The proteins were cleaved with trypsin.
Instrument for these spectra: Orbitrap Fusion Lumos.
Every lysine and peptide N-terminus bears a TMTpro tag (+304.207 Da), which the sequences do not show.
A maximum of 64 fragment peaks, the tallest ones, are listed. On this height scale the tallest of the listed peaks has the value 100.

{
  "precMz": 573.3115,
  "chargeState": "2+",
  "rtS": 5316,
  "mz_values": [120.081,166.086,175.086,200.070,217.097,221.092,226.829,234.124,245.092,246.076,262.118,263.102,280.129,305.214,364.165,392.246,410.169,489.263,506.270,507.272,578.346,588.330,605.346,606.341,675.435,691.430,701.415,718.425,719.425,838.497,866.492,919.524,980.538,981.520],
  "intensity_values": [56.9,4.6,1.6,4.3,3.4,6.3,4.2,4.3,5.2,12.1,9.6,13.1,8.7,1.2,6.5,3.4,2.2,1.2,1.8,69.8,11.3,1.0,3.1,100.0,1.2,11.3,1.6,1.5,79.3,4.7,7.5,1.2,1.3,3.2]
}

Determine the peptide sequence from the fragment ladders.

For precursor m/z 573.3115 and charge 2+: neutral mass 1144.608 Da.

b ladder from the N-terminus, baseline proton = 1.007:
b1 392.246: +391.239 = S with the terminal +304.21
b2 507.272: +115.026 = D
b3 606.341: +99.069 = V
b4 719.425: +113.084 = L/I
b5 866.492: +147.067 = F
b6 980.538: +114.046 = N
Whole peptide (MH+, less water) minus the last b ion: 147.07 = F

For the matched peptide, SDVLFNF, the calculated mass is 1144.609 Da. The mass differences alone cannot distinguish L from I.

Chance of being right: 99%
Peak assignments: b3 at 606.341, b4 at 719.425, b2 at 507.272, imm(F) at 120.081, y2-NH3 at 263.102, a3 at 578.346, a4 at 691.430, y2-H2O at 262.118, y2 at 280.129, b5 at 866.492, a5 at 838.497, y1 at 166.086, b1 at 392.246, y3-NH3 at 410.169, b4-H2O at 701.415, b6 at 980.538, whole tag at 305.214, b2-H2O at 489.263, b3-H2O at 588.330